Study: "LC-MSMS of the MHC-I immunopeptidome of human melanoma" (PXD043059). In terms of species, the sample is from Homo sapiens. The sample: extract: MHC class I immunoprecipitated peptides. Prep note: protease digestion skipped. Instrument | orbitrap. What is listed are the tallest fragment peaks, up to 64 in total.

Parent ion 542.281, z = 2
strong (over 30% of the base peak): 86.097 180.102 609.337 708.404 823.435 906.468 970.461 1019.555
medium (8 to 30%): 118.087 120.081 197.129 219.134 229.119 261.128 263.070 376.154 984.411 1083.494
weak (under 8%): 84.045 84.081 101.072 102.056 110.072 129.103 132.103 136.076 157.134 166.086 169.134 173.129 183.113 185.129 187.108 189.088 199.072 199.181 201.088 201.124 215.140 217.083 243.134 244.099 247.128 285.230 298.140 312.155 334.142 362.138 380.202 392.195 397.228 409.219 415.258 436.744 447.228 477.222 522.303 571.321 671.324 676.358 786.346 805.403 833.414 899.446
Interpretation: IM[Oxidation]DVSLRSF
Estimated probability: 0.99
Formula: C47H78N12O15S | Share of listed intensity explained: 65% | Bond coverage: 7 of 8 | Measured neutral mass: 1082.547 Da | Order taken from the database: R7-S8
What each peak is: 823.435 (y7) | 86.097 (imm. L/I) | 609.337 (y5) | 906.468 (y8-CH4SO) | 708.404 (y6) | 970.461 (y8) | 261.128 (b2) | 120.081 (imm. F) | 376.154 (b3) | 197.129 (b2-CH4SO) | 263.070 (internal M[Oxidation]D) | 522.303 (y4) | 183.113 (internal SL-H2O) | 362.138 (internal M[Oxidation]DV) | 409.219 (y3) | 312.155 (b3-CH4SO) | 166.086 (y1) | 173.129 (internal SL-CO) | 201.124 (internal SL) | 477.222 (y8-NH3^2) | 187.108 (internal VS) | 392.195 (y3-NH3)